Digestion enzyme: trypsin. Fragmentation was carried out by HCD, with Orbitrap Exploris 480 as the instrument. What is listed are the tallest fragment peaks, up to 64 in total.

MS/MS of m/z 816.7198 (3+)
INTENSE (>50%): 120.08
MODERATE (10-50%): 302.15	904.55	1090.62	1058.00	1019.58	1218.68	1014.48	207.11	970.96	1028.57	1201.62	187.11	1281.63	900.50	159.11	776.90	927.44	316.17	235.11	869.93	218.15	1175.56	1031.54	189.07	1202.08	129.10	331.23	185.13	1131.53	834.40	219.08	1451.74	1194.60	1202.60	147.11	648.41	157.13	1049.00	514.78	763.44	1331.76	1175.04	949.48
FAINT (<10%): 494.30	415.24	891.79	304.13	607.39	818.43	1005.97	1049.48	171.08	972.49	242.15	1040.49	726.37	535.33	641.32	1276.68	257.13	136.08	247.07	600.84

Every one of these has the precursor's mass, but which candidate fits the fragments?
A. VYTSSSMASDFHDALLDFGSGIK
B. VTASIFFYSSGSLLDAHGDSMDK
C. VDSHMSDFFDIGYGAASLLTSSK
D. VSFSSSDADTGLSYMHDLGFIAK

D, i.e. VSFSSSDADTGLSYMHDLGFIAK.

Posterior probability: 99%
Fragment ions:
- Imm-F, 120.08
- y20^2, 1058.00
- y19^2, 1014.48
- internal-SF-CO, 207.11
- y18^2, 970.96
- b2, 187.11
- y11, 1281.63
- y8, 900.50
- a2, 159.11
- y14^2, 776.90
- y17^2, 927.44
- b3-H2O, 316.17
- internal-SF, 235.11
- y16^2, 869.93
- y2, 218.15
- y22^2 iso1, 1175.56
- y9, 1031.54
- y1-H2O, 129.10
- y3, 331.23
- internal-IA, 185.13
- y21^2, 1131.53
- y15^2, 834.40
- y13, 1451.74
- y10, 1194.60
- y1, 147.11
- y6, 648.41
- internal-IA-CO, 157.13
- y20-H2O^2, 1049.00
- y7, 763.44
- y22^2, 1175.04
- y19-NH3^2, 1005.97
- y20-NH3^2, 1049.48
- y13^2, 726.37
- y5, 535.33
- y11^2, 641.32
- Imm-Y, 136.08
Probable second peptide in the scan: GMLLQADPTVIYALK, 2+, precursor 816.96. Ions: b2 189.07, b3 302.15, b4 415.24, y4 494.30, y5 607.39, y8 904.55, y9 1019.58, y10 1090.62, y11 1218.68, y12 1331.76